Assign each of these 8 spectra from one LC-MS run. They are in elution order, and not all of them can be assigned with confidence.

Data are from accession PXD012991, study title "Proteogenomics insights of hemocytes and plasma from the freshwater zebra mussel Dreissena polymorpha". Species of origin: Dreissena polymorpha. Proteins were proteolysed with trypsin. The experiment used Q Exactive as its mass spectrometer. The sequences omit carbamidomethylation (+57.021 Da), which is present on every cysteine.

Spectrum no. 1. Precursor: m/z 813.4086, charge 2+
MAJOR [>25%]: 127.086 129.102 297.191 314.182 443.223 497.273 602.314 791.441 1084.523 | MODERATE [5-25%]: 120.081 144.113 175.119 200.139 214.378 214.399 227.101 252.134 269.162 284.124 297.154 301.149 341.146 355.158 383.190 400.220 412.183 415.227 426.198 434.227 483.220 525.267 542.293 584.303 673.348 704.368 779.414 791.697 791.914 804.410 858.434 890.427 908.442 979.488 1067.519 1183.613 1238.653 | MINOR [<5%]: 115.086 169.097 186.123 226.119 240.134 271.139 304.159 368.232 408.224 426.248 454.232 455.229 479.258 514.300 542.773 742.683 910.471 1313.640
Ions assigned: 434.23 -> y4 | 602.31 -> y6 | 673.35 -> y7 | 858.43 -> y9 | 1084.52 -> y11 | 542.77 -> y11++ | 1183.61 -> y12 | 314.18 -> b3 | 443.22 -> b4 | 542.29 -> b5 | 584.30 -> y6-H2O | 1067.52 -> y11-NH3 | 297.15 -> b3-NH3 | 426.20 -> b4-NH3 | 525.27 -> b5-NH3 | 115.09 -> a2 | 415.23 -> a4 | 514.30 -> a5 | 804.41 -> parent-H2O++ | 169.10 -> internal AP | 200.14 -> internal AK | 227.10 -> internal PE | 240.13 -> internal AAP | 297.19 -> internal PAK | 301.15 -> internal K[Carbamyl]E | 341.15 -> internal PEN | 368.23 -> internal APAK | 400.22 -> internal K[Carbamyl]EV | 412.18 -> internal PENA | 483.22 -> internal PENAA | 497.27 -> internal K[Carbamyl]EVP
Sequence: AAK[Carbamyl]EVPENAAPAKEAS
Confidence in the match: 40%

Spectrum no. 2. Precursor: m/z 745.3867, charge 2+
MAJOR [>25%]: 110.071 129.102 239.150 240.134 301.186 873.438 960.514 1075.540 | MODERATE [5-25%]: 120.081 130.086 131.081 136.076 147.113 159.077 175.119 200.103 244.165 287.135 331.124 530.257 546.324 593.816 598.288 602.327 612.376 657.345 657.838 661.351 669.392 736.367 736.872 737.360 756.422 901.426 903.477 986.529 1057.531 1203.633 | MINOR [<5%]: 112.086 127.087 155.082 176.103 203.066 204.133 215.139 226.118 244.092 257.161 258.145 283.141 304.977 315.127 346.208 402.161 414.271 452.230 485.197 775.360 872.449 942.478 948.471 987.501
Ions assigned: 147.11 -> y1 | 244.17 -> y2 | 301.19 -> y3 | 414.27 -> y4 | 612.38 -> y6 | 669.39 -> y7 | 756.42 -> y8 | 960.51 -> y10 | 1075.54 -> y11 | 1203.63 -> y12 | 602.33 -> y12++ | 159.08 -> b2 | 287.14 -> b3 | 530.26 -> b5 | 129.10 -> y1-H2O | 130.09 -> y1-NH3 | 1057.53 -> y11-H2O | 657.35 -> y13-H2O++ | 657.84 -> y13-NH3++ | 131.08 -> a2 | 736.87 -> parent-NH3++ | 127.09 -> internal GP-CO | 155.08 -> internal GP | 200.10 -> internal AQ | 215.14 -> internal TL | 257.16 -> internal QK | 120.08 -> imm. F
Sequence: SAQKN[Deamidated]GFSGPTLGPK
Confidence in the match: 99%
Mods: deamidation on N5

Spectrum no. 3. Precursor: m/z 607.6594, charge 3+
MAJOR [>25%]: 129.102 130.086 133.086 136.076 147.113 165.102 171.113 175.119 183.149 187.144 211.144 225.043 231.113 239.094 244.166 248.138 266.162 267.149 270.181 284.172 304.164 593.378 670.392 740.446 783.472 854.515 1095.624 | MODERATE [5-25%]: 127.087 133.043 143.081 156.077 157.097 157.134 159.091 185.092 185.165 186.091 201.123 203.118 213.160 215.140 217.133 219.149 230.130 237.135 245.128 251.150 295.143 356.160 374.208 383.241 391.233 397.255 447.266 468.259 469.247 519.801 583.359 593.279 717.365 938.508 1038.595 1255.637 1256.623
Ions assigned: 147.11 -> y1 | 284.17 -> y2 | 397.26 -> y3 | 583.36 -> y5 | 670.39 -> y6 | 783.47 -> y7 | 854.52 -> y8 | 1038.60 -> y10 | 519.80 -> y10++ | 1095.62 -> y11 | 1255.64 -> y12 | 171.11 -> b2 | 270.18 -> b3 | 129.10 -> y1-H2O | 130.09 -> y1-NH3 | 266.16 -> y2-H2O | 267.15 -> y2-NH3 | 304.16 -> internal GVF | 133.04 -> imm. C(cam)
Sequence: IGVFFCGPSALSSVLHK at M+2
Confidence in the match: 99%
Mods: only the fixed ones

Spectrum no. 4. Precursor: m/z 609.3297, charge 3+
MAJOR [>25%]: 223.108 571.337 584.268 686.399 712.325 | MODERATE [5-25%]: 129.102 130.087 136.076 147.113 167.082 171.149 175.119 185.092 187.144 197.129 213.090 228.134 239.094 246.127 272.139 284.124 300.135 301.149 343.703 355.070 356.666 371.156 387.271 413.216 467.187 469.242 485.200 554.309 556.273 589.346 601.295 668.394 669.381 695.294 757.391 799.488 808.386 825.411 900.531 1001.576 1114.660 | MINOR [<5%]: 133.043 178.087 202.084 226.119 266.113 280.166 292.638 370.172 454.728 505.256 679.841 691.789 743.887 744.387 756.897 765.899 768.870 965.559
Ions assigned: 175.12 -> y1 | 387.27 -> y3 | 589.35 -> y4 | 686.40 -> y5 | 343.70 -> y5++ | 799.49 -> y6 | 900.53 -> y7 | 1001.58 -> y8 | 1114.66 -> y9 | 284.12 -> b3 | 371.16 -> b4 | 485.20 -> b5 | 584.27 -> b6 | 712.33 -> b7 | 825.41 -> b8 | 571.34 -> y4-H2O | 266.11 -> b3-H2O | 467.19 -> b5-H2O | 695.29 -> b7-NH3 | 808.39 -> b8-NH3 | 185.09 -> a2 | 556.27 -> a6 | 202.08 -> internal SN | 228.13 -> internal VQ | 272.14 -> internal PW[Oxidation]-CO | 300.14 -> internal PW[Oxidation] | 301.15 -> internal SNV | 370.17 -> internal PASN | 413.22 -> internal IPW[Oxidation] | 469.24 -> internal PASNV
Sequence: DPASNVQITTIPW[Oxidation]IVR
Confidence in the match: 75%

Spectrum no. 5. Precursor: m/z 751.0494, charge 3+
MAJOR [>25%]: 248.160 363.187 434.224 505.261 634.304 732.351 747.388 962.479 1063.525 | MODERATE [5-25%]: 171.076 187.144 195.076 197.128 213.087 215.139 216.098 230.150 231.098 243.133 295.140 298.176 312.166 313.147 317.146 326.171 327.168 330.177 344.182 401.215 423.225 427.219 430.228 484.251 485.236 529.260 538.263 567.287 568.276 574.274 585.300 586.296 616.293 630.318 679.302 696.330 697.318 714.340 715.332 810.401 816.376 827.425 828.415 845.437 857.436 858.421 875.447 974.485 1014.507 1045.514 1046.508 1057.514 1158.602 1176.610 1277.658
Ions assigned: 248.16 -> y2 | 363.19 -> y3 | 434.22 -> y4 | 505.26 -> y5 | 634.30 -> y6 | 747.39 -> y7 | 875.45 -> y8 | 962.48 -> y9 | 1063.53 -> y10 | 1176.61 -> y11 | 1277.66 -> y12 | 330.18 -> b3 | 401.22 -> b4 | 732.35 -> b7 | 845.44 -> b8 | 423.23 -> b8++ | 974.49 -> b9 | 538.26 -> b10++ | 230.15 -> y2-H2O | 616.29 -> y6-H2O | 857.44 -> y8-H2O | 858.42 -> y8-NH3 | 1045.51 -> y10-H2O | 1046.51 -> y10-NH3 | 1158.60 -> y11-H2O | 312.17 -> b3-H2O | 313.15 -> b3-NH3 | 484.25 -> b5-H2O | 485.24 -> b5-NH3 | 585.30 -> b6-H2O | 714.34 -> b7-H2O | 827.43 -> b8-H2O | 828.42 -> b8-NH3 | 1057.51 -> b10-H2O | 529.26 -> b10-H2O++ | 586.30 -> b11-NH3++ | 187.14 -> internal TL-CO | 197.13 -> internal TL-H2O | 213.09 -> internal TE-H2O | 215.14 -> internal TL | 216.10 -> internal SQ | 231.10 -> internal TE | 243.13 -> internal EL | 317.15 -> internal TSQ | 326.17 -> internal TEL-H2O | 344.18 -> internal TEL | 430.23 -> internal LTSQ
Sequence: ASK[Carbamyl]ATTELETLTSQLEAADTK
Confidence in the match: 85%
Mods: carbamylation on K3

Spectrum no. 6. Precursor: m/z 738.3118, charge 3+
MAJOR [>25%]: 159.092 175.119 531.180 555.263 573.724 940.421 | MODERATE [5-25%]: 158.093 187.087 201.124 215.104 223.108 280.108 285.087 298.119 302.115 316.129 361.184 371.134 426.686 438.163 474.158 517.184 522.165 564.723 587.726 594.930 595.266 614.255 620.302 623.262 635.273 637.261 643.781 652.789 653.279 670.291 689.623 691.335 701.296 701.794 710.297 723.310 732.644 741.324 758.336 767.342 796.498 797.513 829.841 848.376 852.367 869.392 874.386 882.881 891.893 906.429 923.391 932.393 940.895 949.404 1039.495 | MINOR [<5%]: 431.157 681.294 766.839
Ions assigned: 175.12 -> y1 | 361.18 -> y3 | 555.26 -> y5 | 670.29 -> y6 | 741.32 -> y7 | 869.39 -> y8 | 940.42 -> y9 | 1039.50 -> y10 | 691.34 -> y13++ | 158.09 -> y1-NH3 | 723.31 -> y7-H2O | 852.37 -> y8-NH3 | 426.69 -> y8-NH3++ | 923.39 -> y9-NH3 | 371.13 -> b3-H3PO4 | 732.64 -> parent-NH3+++ | 302.12 -> internal WD | 159.09 -> imm. W
Sequence: S[Phospho]WDSYLDNLVAQADGHADR
Confidence in the match: 75%
Alternatives: SWDS[Phospho]YLDNLVAQADGHADR (15%); SWDSY[Phospho]LDNLVAQADGHADR (5%)

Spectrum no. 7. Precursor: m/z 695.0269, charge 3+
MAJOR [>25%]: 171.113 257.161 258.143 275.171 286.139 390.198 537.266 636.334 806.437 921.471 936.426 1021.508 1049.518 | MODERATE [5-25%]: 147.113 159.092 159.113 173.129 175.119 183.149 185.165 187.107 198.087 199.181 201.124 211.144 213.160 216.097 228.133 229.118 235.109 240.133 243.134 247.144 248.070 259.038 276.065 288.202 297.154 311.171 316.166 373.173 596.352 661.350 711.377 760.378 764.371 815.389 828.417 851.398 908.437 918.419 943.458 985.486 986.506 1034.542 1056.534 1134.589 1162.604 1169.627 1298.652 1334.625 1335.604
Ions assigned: 147.11 -> y1 | 275.17 -> y2 | 390.20 -> y3 | 537.27 -> y4 | 636.33 -> y5 | 806.44 -> y7 | 921.47 -> y8 | 1034.54 -> y9 | 1298.65 -> y11 | 828.42 -> y14++ | 985.49 -> y18++ | 171.11 -> b2 | 228.13 -> b3 | 936.43 -> b9 | 1049.52 -> b10 | 1162.60 -> b11 | 1334.63 -> b13 | 257.16 -> y2-H2O | 258.14 -> y2-NH3 | 373.17 -> y3-NH3 | 311.17 -> b4-H2O | 918.42 -> b9-H2O | 908.44 -> a9 | 173.13 -> internal TV-CO | 185.17 -> internal LV-CO | 198.09 -> internal GGT-H2O | 201.12 -> internal TV | 213.16 -> internal LV | 216.10 -> internal GGT | 229.12 -> internal VE | 247.14 -> internal VF | 286.14 -> internal IDG
Sequence: LGGTVEDIELIDGLVFDQK plus a sodium ion in place of a proton (+21.982 Da), site not determined
Confidence in the match: 90%

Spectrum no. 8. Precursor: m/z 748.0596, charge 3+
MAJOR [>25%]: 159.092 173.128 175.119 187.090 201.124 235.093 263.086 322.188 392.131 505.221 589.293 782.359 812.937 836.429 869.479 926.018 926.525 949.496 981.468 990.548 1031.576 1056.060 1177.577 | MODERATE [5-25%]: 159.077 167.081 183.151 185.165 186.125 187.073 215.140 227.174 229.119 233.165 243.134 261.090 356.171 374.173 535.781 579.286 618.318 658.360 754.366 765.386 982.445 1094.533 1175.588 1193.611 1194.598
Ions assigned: 175.12 -> y1 | 322.19 -> y2 | 579.29 -> y4 | 836.43 -> y7 | 949.50 -> y8 | 812.94 -> y14++ | 869.48 -> y15++ | 926.02 -> y16++ | 990.55 -> y17++ | 1056.06 -> y18++ | 263.09 -> b2 | 392.13 -> b3 | 505.22 -> b4 | 1194.60 -> b10 | 1177.58 -> b10-NH3 | 589.29 -> b10-NH3++ | 235.09 -> a2 | 173.13 -> internal LS-CO | 201.12 -> internal LS | 215.14 -> internal EL-CO | 227.17 -> internal LL | 243.13 -> internal EL | 261.09 -> internal ME | 374.17 -> internal MEL | 926.53 -> y16++ isotope
Sequence: MMELLKPLSEVISGIQEFR + a sodium ion in place of a proton (+21.982 Da) (site open)
Confidence in the match: 90%